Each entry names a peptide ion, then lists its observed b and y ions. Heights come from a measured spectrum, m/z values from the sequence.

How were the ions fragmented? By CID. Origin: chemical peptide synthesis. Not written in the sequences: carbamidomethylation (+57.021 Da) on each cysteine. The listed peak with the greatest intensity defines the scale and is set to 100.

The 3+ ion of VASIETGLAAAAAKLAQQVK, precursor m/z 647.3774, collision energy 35
  moz=246.181 ab=1 label=y2
  moz=258.145 ab=1 label=b3
  moz=371.229 ab=3 label=b4
  moz=374.240 ab=1 label=y3
  moz=443.279 ab=1 label=y8++
  moz=478.798 ab=1 label=y9++
  moz=500.271 ab=2 label=b5
  moz=502.298 ab=1 label=y4
  moz=514.317 ab=1 label=y10++
  moz=549.835 ab=1 label=y11++
  moz=573.336 ab=2 label=y5
  moz=601.319 ab=2 label=b6
  moz=641.896 ab=1 label=y13++
  moz=658.341 ab=1 label=b7
  moz=670.406 ab=10 label=y14++
  moz=686.420 ab=1 label=y6
  moz=720.930 ab=11 label=y15++
  moz=771.425 ab=1 label=b8
  moz=783.946 ab=2 label=b17++
  moz=785.452 ab=100 label=y16++
  moz=814.515 ab=1 label=y7
  moz=841.994 ab=8 label=y17++
  moz=842.462 ab=8 label=b9
  moz=847.975 ab=2 label=b18++
  moz=885.510 ab=40 label=y18++
  moz=885.552 ab=40 label=y8
  moz=897.510 ab=1 label=b19++
  moz=913.499 ab=2 label=b10
  moz=921.028 ab=6 label=y19++
  moz=956.589 ab=1 label=y9
  moz=984.536 ab=1 label=b11
  moz=1027.626 ab=1 label=y10
  moz=1055.573 ab=1 label=b12
  moz=1098.663 ab=1 label=y11
  moz=1126.610 ab=1 label=b13
  moz=1169.700 ab=1 label=y12
  moz=1282.784 ab=1 label=y13

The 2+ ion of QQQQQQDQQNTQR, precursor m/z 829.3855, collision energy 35
  moz=257.124 ab=9 label=b2
  moz=387.696 ab=12 label=y6++
  moz=404.225 ab=66 label=y3
  moz=445.210 ab=5 label=y7++
  moz=518.268 ab=100 label=y4
  moz=637.298 ab=25 label=y10++
  moz=641.300 ab=11 label=b5
  moz=646.327 ab=46 label=y5
  moz=765.356 ab=45 label=y12++
  moz=769.359 ab=28 label=b6
  moz=774.385 ab=38 label=y6
  moz=889.412 ab=70 label=y7
  moz=1017.471 ab=40 label=y8
  moz=1145.529 ab=19 label=y9
  moz=1273.588 ab=6 label=y10
  moz=1355.594 ab=16 label=b11
  moz=1483.652 ab=21 label=b12

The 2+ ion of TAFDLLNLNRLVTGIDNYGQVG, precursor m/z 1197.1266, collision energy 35
  moz=360.188 ab=1 label=y4
  moz=435.187 ab=1 label=b4
  moz=523.251 ab=4 label=y5
  moz=548.271 ab=2 label=b5
  moz=636.359 ab=3 label=b11++
  moz=637.294 ab=4 label=y6
  moz=661.356 ab=4 label=b6
  moz=696.367 ab=2 label=y13++
  moz=736.417 ab=2 label=b13++
  moz=752.321 ab=24 label=y7
  moz=753.389 ab=6 label=y14++
  moz=775.398 ab=3 label=b7
  moz=821.470 ab=5 label=b15++
  moz=865.405 ab=6 label=y8
  moz=866.952 ab=4 label=y16++
  moz=888.483 ab=10 label=b8
  moz=922.427 ab=19 label=y9
  moz=923.495 ab=7 label=y17++
  moz=936.005 ab=5 label=b17++
  moz=1002.525 ab=7 label=b9
  moz=1023.474 ab=66 label=y10
  moz=1037.550 ab=5 label=y19++
  moz=1046.047 ab=7 label=b19++
  moz=1110.076 ab=16 label=b20++
  moz=1111.084 ab=10 label=y20++
  moz=1122.543 ab=23 label=y11
  moz=1146.603 ab=3 label=y21++
  moz=1158.627 ab=18 label=b10
  moz=1159.611 ab=49 label=b21++
  moz=1235.627 ab=5 label=y12
  moz=1271.711 ab=15 label=b11
  moz=1370.779 ab=100 label=b12
  moz=1391.728 ab=6 label=y13
  moz=1471.827 ab=42 label=b13
  moz=1505.771 ab=7 label=y14
  moz=1528.848 ab=11 label=b14
  moz=1618.855 ab=3 label=y15
  moz=1641.932 ab=76 label=b15
  moz=1732.898 ab=5 label=y16
  moz=1756.959 ab=10 label=b16
  moz=1845.982 ab=1 label=y17
  moz=1871.002 ab=5 label=b17

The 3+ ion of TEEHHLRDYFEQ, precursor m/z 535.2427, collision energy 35
  moz=231.098 ab=2 label=b2
  moz=249.103 ab=1 label=b4++
  moz=276.119 ab=1 label=y2
  moz=317.633 ab=1 label=b5++
  moz=360.140 ab=1 label=b3
  moz=374.175 ab=1 label=b6++
  moz=423.187 ab=1 label=y3
  moz=452.225 ab=2 label=b7++
  moz=497.199 ab=1 label=b4
  moz=509.739 ab=5 label=b8++
  moz=554.265 ab=1 label=y8++
  moz=586.251 ab=1 label=y4
  moz=591.270 ab=6 label=b9++
  moz=622.794 ab=1 label=y9++
  moz=634.258 ab=1 label=b5
  moz=664.805 ab=36 label=b10++
  moz=687.315 ab=9 label=y10++
  moz=701.278 ab=1 label=y5
  moz=729.326 ab=100 label=b11++
  moz=747.342 ab=1 label=b6
  moz=751.837 ab=1 label=y11++
  moz=857.379 ab=1 label=y6
  moz=903.443 ab=1 label=b7
  moz=970.463 ab=1 label=y7
  moz=1018.470 ab=1 label=b8
  moz=1107.522 ab=1 label=y8
  moz=1181.533 ab=1 label=b9

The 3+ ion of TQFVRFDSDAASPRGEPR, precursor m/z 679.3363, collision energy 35
  moz=201.111 ab=1 label=y3++
  moz=230.114 ab=1 label=b2
  moz=272.172 ab=17 label=y2
  moz=307.672 ab=1 label=y5++
  moz=356.198 ab=1 label=y6++
  moz=377.182 ab=1 label=b3
  moz=390.214 ab=1 label=b6++
  moz=399.714 ab=1 label=y7++
  moz=401.214 ab=1 label=y3
  moz=435.233 ab=1 label=y8++
  moz=447.727 ab=1 label=b7++
  moz=458.236 ab=1 label=y4
  moz=470.752 ab=11 label=y9++
  moz=476.250 ab=3 label=b4
  moz=491.243 ab=1 label=b8++
  moz=528.265 ab=1 label=y10++
  moz=548.757 ab=1 label=b9++
  moz=571.781 ab=3 label=y11++
  moz=584.275 ab=1 label=b10++
  moz=614.337 ab=1 label=y5
  moz=629.295 ab=1 label=y12++
  moz=632.352 ab=1 label=b5
  moz=663.310 ab=1 label=b12++
  moz=702.829 ab=1 label=y13++
  moz=711.390 ab=1 label=y6
  moz=779.420 ab=1 label=b6
  moz=780.879 ab=1 label=y14++
  moz=789.887 ab=1 label=b14++
  moz=798.422 ab=1 label=y7
  moz=818.397 ab=2 label=b15++
  moz=830.414 ab=1 label=y15++
  moz=869.459 ab=11 label=y8
  moz=882.919 ab=100 label=b16++
  moz=894.447 ab=4 label=b7
  moz=931.445 ab=1 label=b17++
  moz=940.496 ab=1 label=y9
  moz=981.479 ab=1 label=b8
  moz=1055.523 ab=1 label=y10
  moz=1096.506 ab=10 label=b9
  moz=1167.543 ab=1 label=b10
  moz=1238.580 ab=1 label=b11
  moz=1257.582 ab=1 label=y12
  moz=1325.612 ab=1 label=b12
  moz=1422.665 ab=1 label=b13